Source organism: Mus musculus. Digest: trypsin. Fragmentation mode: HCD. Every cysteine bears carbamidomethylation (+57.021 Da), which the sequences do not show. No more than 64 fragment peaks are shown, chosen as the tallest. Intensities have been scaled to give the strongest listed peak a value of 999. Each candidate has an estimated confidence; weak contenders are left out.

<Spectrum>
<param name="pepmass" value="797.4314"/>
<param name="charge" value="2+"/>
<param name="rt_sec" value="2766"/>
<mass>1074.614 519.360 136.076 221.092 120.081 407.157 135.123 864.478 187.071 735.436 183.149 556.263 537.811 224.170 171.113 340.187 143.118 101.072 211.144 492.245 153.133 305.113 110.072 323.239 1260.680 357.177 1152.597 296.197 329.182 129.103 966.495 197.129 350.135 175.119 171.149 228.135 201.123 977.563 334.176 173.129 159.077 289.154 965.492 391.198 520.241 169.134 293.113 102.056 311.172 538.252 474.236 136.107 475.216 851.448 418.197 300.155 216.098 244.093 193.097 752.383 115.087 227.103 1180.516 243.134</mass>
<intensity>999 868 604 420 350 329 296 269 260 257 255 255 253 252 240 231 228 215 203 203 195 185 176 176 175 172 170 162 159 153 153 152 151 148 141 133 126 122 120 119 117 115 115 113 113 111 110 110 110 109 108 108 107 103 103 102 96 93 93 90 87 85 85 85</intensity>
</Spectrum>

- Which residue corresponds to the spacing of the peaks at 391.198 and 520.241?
  Gap: 129.043 | Match: glutamate (E) | Residue mass: 129.043

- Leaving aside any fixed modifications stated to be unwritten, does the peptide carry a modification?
  Yes, record a heavy SILAC label on K15.

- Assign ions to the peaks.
  * 153.133 = y1
* 224.170 = y2
* 323.239 = y3
* 519.360 = y5
* 735.436 = y7
* 864.478 = y8
* 977.563 = y9
* 1074.614 = y10
* 537.811 = y10++
* 1260.680 = y12
* 221.092 = b2
* 334.176 = b3
* 391.198 = b4
* 520.241 = b5
* 135.123 = y1-H2O
* 136.107 = y1-NH3
* 193.097 = a2
* 492.245 = a5
* 143.118 = int GI-CO
* 159.077 = int GE-CO
* 169.134 = int PV-CO
* 171.113 = int GI
* 183.149 = int PL-CO
* 187.071 = int GE
* 197.129 = int PV
* 211.144 = int PL
* 227.103 = int EP
* 228.135 = int GIG
* 243.134 = int LE
* 296.197 = int PVV
* 300.155 = int IGE
* 340.187 = int EPL
* 357.177 = int GIGE
* 556.263 = int PLESE
* 102.056 = imm E
* 136.076 = imm Y

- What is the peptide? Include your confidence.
  YGIGEPLESEPVVAK[Label:13C(6)] - 99%

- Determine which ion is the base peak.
  Peak m/z 1074.614 -> y10: the last 10 residues (PLESEPVVAK), charge 1+.

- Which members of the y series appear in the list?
  y1, y2, y3, y5, y7, y8, y9, y10 and y12.

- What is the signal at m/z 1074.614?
  Identity of m/z 1074.614: y10 - the last 10 residues (PLESEPVVAK), charge 1+.